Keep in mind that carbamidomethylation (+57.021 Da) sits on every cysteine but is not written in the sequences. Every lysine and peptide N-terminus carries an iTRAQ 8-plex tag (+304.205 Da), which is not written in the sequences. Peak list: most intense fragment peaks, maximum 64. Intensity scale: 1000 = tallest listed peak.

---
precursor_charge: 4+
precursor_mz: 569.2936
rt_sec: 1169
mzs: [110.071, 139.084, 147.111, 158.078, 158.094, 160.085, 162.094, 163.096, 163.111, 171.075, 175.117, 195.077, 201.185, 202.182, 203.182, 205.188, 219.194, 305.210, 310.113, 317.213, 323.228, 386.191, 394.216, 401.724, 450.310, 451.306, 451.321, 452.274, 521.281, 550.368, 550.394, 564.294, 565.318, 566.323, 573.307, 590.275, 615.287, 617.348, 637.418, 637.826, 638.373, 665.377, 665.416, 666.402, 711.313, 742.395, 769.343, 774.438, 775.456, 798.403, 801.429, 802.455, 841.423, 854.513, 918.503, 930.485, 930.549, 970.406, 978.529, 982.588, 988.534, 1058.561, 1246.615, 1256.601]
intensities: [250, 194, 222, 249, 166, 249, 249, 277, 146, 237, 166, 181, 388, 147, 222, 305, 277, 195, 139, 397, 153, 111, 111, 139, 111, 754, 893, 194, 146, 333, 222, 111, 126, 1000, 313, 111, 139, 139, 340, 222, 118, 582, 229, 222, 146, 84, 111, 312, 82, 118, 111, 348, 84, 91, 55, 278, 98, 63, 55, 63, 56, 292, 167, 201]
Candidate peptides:
  FNVHQQSEM(ox)DTSVK (0.99)
Mass error: -5.2 ppm
Order not shown by the fragments: V3-H4, M9-T11
Identified fragments:
ion	m/z
y1	451.321
y2	550.394
y3	637.418
b1	452.274
b2	566.323
b4	802.455
b4(2+)	401.724
b6	1058.561
b7(2+)	573.307
b8(2+)	637.826
b6-17(2+)	521.281
b7-18(2+)	564.294
imm(H)	110.071

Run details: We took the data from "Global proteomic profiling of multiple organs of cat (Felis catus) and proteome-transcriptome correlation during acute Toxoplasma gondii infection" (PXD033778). Sample origin: Felis catus. The proteins underwent trypsin digestion. What were the spectra measured on? TripleTOF 5600.